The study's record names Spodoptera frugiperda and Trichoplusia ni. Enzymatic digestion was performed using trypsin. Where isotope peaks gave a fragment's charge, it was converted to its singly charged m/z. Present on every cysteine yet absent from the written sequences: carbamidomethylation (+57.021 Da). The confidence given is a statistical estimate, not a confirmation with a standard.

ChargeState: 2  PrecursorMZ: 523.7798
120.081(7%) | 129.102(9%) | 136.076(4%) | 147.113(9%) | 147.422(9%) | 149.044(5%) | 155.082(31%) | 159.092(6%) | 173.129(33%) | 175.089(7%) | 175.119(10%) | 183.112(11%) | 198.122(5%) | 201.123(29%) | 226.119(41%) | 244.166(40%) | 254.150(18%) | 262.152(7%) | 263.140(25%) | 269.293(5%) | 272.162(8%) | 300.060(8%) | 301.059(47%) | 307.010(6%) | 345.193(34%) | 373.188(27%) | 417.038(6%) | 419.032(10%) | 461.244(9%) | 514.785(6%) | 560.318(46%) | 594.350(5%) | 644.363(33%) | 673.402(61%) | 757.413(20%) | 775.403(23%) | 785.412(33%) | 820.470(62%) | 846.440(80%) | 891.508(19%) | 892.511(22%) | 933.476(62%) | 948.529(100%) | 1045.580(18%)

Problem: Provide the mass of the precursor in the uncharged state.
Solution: The expression (m/z − 1.00728) × 2 evaluates to 1045.545 Da.

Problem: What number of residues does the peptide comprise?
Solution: It has 10 residues.

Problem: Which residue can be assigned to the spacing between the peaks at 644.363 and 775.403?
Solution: The spacing of 131.040 matches methionine (M), whose residue mass is 131.040.

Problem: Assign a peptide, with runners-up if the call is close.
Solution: LSAMGETLPK (0.99)

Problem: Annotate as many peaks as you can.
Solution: 129.10 y1-18; 147.11 y1; 173.13 a2; 183.11 b2-18; 201.12 b2; 244.17 y2; 254.15 b3-18; 272.16 b3; 644.36 y6; 775.40 y7; 846.44 y8; 933.48 y9

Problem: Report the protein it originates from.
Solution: Uncharacterized protein LOC113492256 (LOC113492256, A0A7E5VB19, Trichoplusia ni), residues 168 to 177.

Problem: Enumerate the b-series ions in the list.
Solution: b2 and b3.